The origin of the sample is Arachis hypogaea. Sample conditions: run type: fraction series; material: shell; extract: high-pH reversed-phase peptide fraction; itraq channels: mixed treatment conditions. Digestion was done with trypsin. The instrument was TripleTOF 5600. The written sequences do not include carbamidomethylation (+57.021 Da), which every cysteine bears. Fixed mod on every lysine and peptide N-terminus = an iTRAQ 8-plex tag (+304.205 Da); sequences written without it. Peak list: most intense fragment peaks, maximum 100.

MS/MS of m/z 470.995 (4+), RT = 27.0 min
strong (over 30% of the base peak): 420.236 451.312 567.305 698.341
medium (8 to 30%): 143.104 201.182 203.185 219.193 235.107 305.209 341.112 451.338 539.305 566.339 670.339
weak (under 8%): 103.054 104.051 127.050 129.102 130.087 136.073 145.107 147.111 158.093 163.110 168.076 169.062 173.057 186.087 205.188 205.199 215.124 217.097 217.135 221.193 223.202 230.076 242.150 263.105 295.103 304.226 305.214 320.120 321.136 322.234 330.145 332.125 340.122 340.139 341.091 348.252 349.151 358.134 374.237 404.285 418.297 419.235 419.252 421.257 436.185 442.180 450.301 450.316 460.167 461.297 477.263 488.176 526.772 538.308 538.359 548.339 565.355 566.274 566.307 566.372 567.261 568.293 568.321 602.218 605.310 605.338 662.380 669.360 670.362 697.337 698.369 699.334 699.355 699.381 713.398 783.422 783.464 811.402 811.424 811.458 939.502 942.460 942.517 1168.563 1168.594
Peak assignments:
ion	m/z
immonium M	104.051
internal QG-CO	158.093
internal GD	173.057
internal QG	186.087
internal GGD	230.076
internal IQ	242.150
whole tag	305.209
internal GDF	320.120
internal QGGD	358.134
b1	420.236
y1	451.312
y7-H2O 2+	526.772
a2	539.305
y2-H2O	548.339
y2	566.339
b2	567.305
a3	670.362
b3	698.341
b3 M+1	699.334
b3 M+1	699.355
y3	713.398
a4	783.422
y4-NH3	811.402
b4	811.424
b5	939.502
y6	942.460
b8	1168.563
Ranked matches:
* DFMIQGGDFDK, probability 0.99
Molecular formula: C70[13C]14H129N19[15N]2O25S; Calculated monoisotopic mass: 1879.9600 Da; Share of listed intensity explained: 54%; Cleavages seen: 8 of 10; Neutral mass: 1879.951 Da; Order not fixed by the main ion series: G6-D8